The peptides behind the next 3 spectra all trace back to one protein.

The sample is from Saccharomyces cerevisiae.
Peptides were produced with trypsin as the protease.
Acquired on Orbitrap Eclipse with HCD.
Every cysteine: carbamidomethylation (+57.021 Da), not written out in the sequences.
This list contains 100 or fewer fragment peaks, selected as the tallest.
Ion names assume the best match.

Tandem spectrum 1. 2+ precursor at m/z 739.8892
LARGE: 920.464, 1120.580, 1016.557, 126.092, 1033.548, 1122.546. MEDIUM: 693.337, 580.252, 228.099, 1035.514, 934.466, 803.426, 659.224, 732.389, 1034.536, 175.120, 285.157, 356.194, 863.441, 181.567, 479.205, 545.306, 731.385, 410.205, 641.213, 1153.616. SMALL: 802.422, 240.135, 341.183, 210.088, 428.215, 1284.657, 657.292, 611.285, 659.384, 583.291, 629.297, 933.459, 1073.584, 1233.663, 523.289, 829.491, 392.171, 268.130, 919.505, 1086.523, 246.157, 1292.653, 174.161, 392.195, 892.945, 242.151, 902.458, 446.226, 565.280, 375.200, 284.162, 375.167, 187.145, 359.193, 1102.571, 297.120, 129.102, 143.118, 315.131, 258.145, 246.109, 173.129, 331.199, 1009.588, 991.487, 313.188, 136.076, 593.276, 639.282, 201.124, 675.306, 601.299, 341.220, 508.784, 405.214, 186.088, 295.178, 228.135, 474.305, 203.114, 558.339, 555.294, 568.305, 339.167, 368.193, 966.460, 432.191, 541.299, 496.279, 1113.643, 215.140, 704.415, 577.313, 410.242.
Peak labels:
imm. K(ac)-NH3 126.092
imm. K(ac) 143.118
y1 175.120
b3-H2O 228.099
int. SIG-H2O 240.135
b3 246.109
int. SIG 258.145
a4 331.199
b4-H2O 341.183
int. IGK[+42.0106] 341.220
b4 359.193
y3 392.171
b5-H2O 428.215
b5 446.226
y4 479.205
b6-H2O 541.299
y5 580.252
y6 693.337
y7 863.441
y8-H2O 902.458
y8 920.464
y9 1033.548
y10-H2O 1102.571
y10 1120.580
y11 1233.663
Candidate: GSTLSIGK[+42.0106]LTSGCR
Probability: 0.99
Alternative assignments: nothing close

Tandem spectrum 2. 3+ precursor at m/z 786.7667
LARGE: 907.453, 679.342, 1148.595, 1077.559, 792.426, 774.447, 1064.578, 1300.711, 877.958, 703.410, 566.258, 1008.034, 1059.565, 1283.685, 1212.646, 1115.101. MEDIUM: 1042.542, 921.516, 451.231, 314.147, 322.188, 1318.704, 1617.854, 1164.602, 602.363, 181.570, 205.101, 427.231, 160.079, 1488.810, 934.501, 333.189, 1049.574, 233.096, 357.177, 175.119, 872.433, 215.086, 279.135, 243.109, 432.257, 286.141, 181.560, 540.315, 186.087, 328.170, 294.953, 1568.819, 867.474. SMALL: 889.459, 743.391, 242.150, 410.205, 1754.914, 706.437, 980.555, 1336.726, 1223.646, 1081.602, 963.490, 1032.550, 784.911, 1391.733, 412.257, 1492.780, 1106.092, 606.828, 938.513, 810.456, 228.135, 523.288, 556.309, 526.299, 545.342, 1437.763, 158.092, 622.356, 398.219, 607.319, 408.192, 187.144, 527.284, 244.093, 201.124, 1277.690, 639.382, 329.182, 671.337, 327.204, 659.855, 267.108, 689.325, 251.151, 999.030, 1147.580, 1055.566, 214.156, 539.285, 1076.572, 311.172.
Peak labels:
a2 158.092
y1 175.119
b2 186.087
int. GAI 242.150
b3 243.109
int. GK[+42.0106]T-H2O 311.172
b4 314.147
int. VGK[+42.0106] 327.204
int. GK[+42.0106]T 329.182
y3 333.189
int. LDQ 357.177
b5-NH3 410.205
b5 427.231
y4 432.257
b6-NH3 523.288
b6 540.315
y5 545.342
y6 602.363
b7-NH3 622.356
b7 639.382
y7 703.410
y8 774.447
y9 921.516
y10-NH3 1032.550
y10 1049.574
b11-NH3 1064.578
b11 1081.602
y11-NH3 1147.580
y11 1164.602
y12 1277.690
y13 1391.733
b14 1437.763
y14 1492.780
Candidate: NAGAIIVGK[+42.0106]TNLDQFATGLVGTR
Probability: 0.99
Alternative assignments: nothing close

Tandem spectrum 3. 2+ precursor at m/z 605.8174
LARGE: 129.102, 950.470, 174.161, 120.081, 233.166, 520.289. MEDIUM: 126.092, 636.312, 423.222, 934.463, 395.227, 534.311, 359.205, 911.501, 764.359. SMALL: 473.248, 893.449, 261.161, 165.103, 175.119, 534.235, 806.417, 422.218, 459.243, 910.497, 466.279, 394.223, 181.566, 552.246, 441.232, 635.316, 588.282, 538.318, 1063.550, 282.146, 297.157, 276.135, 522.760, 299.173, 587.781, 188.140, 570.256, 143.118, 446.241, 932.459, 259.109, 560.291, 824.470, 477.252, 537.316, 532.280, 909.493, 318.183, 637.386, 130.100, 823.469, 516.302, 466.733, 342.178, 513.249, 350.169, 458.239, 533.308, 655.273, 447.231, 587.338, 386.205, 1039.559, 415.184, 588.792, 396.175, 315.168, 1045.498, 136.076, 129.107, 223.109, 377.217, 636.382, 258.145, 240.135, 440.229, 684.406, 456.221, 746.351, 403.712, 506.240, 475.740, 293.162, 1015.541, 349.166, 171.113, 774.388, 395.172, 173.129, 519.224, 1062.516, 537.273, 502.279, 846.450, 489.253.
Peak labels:
imm. F 120.081
imm. K(ac)-NH3 126.092
imm. Y 136.076
imm. K(ac) 143.118
y1 175.119
a2 233.166
int. LGS-H2O 240.135
int. LGS 258.145
b2 261.161
int. GSK[+42.0106]-H2O 297.157
int. GSK[+42.0106] 315.168
b3 318.183
y3-NH3 342.178
y3 359.205
y6^2 403.712
y7^2 447.231
y4-NH3 456.221
b8-NH3^2 466.733
y4 473.248
y8^2 475.740
y9^2 532.280
y5 636.312
y6 806.417
y7 893.449
b8-NH3 932.459
y8 950.470
y9 1063.550
Candidate: FLGSK[+42.0106]YNPSR
Probability: 0.99
Alternative assignments: nothing close

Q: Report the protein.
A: Urea amidolyase (DUR1,2, P32528).